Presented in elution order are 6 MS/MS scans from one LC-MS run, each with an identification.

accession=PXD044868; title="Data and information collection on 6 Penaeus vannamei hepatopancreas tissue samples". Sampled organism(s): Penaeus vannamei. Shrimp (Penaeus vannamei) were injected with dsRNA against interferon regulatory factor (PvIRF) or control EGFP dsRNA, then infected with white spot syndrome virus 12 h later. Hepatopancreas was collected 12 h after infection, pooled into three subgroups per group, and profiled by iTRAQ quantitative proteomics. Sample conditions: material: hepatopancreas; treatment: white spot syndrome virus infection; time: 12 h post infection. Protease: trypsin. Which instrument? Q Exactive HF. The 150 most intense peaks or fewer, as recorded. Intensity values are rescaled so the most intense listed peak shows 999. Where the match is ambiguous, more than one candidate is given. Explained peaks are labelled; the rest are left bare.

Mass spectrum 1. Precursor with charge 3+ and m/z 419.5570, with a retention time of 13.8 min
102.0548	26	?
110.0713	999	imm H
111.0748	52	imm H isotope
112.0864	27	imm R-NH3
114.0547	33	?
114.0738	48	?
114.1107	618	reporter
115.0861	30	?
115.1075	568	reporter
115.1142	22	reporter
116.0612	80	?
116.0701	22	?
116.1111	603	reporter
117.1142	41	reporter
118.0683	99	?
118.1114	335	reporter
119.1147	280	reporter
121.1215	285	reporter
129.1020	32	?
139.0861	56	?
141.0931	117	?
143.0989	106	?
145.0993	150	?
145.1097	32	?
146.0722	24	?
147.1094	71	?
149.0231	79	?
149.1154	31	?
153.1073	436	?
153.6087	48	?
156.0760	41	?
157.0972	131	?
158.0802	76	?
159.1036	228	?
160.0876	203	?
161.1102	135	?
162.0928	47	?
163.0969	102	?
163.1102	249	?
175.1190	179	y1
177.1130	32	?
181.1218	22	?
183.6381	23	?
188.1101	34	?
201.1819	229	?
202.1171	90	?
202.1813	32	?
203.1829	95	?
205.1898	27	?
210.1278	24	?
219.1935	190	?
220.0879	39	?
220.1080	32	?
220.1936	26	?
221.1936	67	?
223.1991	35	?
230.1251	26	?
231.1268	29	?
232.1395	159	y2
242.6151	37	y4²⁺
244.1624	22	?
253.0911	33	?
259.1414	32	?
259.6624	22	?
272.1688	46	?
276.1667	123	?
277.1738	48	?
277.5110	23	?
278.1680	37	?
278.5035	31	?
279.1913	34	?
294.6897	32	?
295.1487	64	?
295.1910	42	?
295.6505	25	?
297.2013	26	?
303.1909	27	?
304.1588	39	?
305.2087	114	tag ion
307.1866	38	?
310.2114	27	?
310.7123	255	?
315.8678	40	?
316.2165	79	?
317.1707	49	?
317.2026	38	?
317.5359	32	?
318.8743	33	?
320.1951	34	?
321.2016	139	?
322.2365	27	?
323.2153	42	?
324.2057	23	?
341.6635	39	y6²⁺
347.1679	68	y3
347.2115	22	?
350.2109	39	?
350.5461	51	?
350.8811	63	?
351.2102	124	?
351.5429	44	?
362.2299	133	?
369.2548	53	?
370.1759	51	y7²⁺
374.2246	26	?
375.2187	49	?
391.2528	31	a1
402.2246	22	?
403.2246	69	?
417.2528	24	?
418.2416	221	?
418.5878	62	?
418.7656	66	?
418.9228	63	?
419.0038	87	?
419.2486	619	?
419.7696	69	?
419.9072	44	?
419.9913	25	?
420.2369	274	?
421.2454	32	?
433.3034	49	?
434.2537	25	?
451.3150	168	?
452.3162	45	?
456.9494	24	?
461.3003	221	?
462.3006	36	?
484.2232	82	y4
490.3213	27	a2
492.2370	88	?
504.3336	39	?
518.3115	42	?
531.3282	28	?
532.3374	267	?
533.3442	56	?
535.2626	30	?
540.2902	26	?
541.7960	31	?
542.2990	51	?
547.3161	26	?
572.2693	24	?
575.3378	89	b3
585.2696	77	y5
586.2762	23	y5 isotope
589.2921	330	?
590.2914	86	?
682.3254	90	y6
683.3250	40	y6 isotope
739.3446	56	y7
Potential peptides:
1. [iTRAQ8plex]-NVGPTHDGR - fairly confident
Intensity explained: 35%
Cleavages seen: 7 of 8
Taxon: Penaeus vannamei
Order not shown by the fragments: N1-V2

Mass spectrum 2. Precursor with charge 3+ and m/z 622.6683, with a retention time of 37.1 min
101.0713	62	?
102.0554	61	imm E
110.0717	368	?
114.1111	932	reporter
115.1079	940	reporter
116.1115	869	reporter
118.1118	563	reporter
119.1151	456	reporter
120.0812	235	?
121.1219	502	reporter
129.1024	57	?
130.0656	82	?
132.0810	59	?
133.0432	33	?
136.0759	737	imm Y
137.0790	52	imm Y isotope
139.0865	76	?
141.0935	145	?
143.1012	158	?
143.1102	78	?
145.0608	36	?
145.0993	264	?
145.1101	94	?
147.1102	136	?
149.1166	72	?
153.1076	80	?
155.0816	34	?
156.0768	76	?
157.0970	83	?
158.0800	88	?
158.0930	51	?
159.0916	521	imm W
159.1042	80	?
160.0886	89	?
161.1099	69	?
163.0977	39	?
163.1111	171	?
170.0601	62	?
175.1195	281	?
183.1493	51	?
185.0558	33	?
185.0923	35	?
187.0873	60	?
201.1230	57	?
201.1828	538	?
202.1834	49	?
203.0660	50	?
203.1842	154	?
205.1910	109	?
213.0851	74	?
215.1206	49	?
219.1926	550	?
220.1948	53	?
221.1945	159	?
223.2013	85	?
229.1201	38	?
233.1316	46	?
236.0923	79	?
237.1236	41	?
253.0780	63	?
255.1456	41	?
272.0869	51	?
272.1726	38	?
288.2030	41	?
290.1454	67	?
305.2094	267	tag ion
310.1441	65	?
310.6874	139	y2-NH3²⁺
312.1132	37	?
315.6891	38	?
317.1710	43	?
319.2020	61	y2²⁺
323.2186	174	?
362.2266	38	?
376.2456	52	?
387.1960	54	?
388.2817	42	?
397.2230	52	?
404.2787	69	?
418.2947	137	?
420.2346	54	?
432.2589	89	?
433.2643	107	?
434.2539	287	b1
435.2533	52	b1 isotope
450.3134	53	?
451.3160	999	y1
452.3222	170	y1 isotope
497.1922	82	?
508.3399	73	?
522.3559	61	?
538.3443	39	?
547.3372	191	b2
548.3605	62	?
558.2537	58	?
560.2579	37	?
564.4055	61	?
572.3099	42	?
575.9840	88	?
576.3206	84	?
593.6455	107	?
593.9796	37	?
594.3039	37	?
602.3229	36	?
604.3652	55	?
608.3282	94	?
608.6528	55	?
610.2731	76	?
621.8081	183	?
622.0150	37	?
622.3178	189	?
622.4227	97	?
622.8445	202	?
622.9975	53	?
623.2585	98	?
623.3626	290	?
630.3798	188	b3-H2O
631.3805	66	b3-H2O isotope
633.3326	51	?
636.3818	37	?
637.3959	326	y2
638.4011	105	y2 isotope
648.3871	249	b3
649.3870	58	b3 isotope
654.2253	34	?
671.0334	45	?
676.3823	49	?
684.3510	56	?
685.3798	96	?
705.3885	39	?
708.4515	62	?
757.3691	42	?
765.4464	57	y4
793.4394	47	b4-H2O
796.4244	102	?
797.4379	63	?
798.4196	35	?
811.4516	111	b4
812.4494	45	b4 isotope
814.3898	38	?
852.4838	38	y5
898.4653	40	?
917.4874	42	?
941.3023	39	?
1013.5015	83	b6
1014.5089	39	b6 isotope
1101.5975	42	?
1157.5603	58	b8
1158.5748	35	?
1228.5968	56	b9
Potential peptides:
1. [iTRAQ8plex]-ELTYSDSGAWK[iTRAQ8plex] with an M+1 precursor - confident
Intensity explained: 48%
Cleavages seen: 9 of 10
Order not shown by the fragments: S5-D6

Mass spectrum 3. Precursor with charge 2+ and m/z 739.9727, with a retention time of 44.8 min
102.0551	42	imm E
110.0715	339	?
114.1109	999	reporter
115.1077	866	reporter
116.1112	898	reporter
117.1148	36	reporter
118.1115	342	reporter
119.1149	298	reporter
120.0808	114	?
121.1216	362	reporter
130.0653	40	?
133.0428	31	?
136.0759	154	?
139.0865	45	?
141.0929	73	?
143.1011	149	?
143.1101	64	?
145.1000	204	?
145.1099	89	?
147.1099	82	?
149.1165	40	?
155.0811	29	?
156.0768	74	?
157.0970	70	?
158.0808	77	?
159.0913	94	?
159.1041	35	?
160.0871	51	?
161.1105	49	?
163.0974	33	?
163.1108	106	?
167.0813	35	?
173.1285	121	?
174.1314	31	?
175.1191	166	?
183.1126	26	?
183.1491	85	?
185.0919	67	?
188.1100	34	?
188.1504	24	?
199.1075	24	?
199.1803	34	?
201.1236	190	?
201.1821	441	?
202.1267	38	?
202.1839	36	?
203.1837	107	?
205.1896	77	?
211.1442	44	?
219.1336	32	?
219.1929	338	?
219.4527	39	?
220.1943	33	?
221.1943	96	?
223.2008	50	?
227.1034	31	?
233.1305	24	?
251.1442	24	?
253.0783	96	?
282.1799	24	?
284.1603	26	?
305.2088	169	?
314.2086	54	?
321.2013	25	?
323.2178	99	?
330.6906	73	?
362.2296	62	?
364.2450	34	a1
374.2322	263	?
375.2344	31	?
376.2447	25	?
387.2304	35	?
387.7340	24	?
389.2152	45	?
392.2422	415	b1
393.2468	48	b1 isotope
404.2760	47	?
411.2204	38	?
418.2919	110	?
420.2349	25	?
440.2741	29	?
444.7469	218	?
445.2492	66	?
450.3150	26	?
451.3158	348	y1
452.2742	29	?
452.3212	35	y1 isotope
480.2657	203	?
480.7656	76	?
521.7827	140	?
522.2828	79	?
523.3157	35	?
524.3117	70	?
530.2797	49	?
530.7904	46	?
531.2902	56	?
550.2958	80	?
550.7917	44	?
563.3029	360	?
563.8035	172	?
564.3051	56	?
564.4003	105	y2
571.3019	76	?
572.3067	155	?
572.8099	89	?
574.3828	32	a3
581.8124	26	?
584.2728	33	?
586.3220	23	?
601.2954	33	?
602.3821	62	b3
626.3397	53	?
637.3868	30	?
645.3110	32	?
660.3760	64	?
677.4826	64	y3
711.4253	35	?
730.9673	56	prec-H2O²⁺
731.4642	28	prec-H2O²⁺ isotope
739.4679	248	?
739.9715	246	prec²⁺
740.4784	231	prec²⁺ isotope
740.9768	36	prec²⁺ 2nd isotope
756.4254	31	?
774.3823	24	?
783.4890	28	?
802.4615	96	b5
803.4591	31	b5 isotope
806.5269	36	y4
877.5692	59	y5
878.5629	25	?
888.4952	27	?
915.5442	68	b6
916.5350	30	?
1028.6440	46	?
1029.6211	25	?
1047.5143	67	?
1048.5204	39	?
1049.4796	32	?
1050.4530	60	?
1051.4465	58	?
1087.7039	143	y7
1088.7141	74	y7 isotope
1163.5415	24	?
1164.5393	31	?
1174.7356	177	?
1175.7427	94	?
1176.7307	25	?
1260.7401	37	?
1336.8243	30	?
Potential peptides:
1. [iTRAQ8plex]-SPIAELIK[iTRAQ8plex] - confident
Intensity explained: 40%
Cleavages seen: 6 of 7
Order not shown by the fragments: P2-I3

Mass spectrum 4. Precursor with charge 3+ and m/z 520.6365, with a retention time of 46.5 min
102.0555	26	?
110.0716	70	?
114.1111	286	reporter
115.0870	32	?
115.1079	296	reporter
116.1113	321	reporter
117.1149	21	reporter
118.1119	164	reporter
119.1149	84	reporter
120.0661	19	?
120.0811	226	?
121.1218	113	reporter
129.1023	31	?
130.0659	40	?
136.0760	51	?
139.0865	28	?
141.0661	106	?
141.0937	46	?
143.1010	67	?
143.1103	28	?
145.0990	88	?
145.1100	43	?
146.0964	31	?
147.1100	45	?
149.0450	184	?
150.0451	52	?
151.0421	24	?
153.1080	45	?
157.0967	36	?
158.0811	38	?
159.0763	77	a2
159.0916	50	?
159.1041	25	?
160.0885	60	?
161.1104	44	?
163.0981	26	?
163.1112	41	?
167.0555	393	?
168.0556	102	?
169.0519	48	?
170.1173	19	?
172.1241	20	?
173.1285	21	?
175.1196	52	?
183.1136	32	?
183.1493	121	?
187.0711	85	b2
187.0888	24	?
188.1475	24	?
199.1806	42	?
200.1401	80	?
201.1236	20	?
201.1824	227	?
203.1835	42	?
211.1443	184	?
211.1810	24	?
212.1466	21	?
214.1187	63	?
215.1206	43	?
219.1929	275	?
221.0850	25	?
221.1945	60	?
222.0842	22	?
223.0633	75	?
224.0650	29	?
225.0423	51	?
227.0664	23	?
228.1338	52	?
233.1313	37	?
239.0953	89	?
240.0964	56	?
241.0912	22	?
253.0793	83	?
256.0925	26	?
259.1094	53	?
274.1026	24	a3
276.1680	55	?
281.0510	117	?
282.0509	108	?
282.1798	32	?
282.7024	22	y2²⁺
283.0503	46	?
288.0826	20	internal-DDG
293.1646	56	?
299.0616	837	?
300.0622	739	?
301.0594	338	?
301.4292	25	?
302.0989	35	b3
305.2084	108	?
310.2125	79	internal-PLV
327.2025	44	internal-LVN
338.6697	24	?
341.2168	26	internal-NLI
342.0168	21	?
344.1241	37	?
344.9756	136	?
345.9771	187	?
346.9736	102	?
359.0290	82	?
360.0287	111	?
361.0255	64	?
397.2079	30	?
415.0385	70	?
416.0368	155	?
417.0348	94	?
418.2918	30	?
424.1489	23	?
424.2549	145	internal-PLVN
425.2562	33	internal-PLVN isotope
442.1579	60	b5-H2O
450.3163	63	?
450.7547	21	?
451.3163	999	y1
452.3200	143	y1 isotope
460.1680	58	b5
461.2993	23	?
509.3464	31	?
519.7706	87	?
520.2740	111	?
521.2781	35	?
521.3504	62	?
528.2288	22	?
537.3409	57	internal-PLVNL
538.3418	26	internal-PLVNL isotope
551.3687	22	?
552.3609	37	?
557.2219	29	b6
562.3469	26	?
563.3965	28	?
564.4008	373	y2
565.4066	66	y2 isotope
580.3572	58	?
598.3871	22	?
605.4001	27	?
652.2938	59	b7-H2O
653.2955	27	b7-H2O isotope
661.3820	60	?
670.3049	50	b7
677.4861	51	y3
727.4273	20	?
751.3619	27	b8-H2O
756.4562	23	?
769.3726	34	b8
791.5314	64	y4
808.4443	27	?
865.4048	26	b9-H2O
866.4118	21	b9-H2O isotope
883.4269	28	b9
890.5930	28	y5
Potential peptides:
1. ADDGTPLVNLIK[iTRAQ8plex] - confident
Intensity explained: 32%
Cleavages seen: 9 of 11
Order not shown by the fragments: A1-D2, G4-T5

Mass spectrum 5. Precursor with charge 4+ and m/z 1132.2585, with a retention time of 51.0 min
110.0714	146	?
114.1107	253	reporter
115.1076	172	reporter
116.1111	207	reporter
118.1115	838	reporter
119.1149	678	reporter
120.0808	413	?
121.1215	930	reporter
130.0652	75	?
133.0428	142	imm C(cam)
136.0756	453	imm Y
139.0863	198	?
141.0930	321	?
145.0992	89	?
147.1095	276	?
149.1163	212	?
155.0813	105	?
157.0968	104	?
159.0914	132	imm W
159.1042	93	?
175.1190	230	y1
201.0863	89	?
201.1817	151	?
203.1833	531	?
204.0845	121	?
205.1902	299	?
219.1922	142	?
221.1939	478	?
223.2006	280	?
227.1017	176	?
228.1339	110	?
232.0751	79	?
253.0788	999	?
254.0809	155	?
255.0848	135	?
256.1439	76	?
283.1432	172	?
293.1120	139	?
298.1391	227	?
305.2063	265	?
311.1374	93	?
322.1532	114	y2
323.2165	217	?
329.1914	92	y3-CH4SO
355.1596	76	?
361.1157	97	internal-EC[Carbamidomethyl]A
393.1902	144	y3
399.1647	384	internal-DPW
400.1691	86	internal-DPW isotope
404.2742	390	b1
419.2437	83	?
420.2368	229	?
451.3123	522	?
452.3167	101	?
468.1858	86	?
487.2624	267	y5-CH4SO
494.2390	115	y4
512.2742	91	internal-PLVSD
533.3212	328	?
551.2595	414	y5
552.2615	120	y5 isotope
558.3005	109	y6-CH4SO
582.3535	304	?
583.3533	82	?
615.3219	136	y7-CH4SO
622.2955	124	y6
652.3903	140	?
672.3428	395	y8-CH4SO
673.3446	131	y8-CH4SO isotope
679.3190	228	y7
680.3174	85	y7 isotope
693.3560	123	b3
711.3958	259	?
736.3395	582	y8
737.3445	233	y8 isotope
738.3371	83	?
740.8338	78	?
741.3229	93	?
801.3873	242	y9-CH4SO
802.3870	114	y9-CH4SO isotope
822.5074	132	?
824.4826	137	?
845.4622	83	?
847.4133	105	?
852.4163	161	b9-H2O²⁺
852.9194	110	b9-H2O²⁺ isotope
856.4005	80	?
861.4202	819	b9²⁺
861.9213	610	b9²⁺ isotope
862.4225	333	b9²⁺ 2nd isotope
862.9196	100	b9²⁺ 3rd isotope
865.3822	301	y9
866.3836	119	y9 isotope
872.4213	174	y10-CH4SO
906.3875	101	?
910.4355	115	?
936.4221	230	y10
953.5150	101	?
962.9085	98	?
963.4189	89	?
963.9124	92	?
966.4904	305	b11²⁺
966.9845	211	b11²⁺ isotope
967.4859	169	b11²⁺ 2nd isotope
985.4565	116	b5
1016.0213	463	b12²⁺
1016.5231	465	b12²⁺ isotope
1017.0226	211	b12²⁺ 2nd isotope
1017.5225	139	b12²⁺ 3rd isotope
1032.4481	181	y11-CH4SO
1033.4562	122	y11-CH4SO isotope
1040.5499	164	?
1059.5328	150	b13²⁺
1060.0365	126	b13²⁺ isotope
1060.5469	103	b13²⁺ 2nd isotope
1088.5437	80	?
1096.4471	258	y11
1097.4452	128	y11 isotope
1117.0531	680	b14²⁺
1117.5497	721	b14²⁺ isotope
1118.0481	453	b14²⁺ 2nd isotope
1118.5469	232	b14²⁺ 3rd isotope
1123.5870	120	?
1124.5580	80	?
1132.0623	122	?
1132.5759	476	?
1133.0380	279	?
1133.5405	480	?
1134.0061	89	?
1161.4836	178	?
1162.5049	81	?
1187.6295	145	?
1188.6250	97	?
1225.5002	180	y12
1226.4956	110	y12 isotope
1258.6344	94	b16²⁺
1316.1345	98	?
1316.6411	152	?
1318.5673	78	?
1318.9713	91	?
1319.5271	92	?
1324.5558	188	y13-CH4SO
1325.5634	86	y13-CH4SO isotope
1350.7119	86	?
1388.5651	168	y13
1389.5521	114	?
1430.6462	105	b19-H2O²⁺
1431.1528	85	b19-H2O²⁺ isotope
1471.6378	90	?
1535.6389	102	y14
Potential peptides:
1. [iTRAQ8plex]-VC[Carbamidomethyl]EYEC[Carbamidomethyl]GSK[iTRAQ8plex]PLVSDPWDC[Carbamidomethyl]SLFYEC[Carbamidomethyl]AEGGAGTAM[Oxidation]R - confident
Intensity explained: 57%
Cleavages seen: 23 of 33
Taxon: Penaeus vannamei
Order not shown by the fragments: C2-E3, Y4-E5, C6-K9, P10-L11, P15-W16, D17-L20

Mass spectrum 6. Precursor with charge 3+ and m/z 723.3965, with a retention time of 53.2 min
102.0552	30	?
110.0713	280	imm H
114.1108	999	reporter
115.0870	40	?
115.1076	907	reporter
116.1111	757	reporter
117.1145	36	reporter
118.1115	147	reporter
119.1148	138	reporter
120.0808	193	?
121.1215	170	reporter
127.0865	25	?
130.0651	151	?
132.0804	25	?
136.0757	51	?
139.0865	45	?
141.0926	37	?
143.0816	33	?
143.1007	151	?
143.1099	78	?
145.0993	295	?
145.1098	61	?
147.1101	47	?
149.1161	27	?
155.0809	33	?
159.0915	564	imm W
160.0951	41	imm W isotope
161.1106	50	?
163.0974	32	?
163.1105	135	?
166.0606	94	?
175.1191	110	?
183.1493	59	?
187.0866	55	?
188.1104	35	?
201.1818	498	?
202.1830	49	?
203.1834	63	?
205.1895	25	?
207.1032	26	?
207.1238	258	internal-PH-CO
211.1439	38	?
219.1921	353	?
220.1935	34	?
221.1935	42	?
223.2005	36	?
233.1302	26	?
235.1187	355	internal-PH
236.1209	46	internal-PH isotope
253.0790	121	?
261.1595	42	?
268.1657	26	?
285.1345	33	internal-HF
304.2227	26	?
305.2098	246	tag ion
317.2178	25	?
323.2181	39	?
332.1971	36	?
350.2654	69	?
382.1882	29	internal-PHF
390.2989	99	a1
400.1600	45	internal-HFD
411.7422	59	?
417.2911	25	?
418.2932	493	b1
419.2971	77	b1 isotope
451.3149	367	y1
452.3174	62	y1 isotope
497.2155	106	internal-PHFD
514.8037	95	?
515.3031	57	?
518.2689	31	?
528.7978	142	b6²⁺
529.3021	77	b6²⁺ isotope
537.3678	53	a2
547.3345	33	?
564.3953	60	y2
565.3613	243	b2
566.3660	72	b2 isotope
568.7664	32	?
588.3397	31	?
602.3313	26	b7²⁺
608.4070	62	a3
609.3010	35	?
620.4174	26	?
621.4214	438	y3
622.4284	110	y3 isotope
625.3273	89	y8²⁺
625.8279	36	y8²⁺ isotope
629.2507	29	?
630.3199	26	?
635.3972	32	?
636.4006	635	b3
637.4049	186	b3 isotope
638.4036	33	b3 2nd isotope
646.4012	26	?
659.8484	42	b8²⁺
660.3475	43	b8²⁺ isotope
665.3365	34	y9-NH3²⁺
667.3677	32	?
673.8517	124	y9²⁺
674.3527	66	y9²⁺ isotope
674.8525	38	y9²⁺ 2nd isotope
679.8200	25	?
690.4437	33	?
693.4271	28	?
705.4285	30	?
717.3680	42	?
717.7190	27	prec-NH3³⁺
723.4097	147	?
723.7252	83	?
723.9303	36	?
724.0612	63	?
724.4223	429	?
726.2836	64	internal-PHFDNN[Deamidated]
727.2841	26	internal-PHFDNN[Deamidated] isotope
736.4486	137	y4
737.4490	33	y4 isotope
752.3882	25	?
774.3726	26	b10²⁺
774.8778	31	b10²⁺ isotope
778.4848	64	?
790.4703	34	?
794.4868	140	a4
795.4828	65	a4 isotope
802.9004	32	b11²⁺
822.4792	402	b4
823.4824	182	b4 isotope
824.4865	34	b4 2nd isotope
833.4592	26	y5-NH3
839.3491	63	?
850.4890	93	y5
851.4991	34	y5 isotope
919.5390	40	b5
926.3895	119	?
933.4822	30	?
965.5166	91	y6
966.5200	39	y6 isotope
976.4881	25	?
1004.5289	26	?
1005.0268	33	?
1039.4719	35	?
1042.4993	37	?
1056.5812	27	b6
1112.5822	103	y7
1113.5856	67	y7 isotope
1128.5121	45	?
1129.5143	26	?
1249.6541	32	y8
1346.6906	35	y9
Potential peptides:
1. [iTRAQ8plex]-IFAWPHFDNN[Deamidated]GIK[iTRAQ8plex] - confident
Intensity explained: 66%
Cleavages seen: 12 of 12
Taxon: Penaeus vannamei
Order not shown by the fragments: none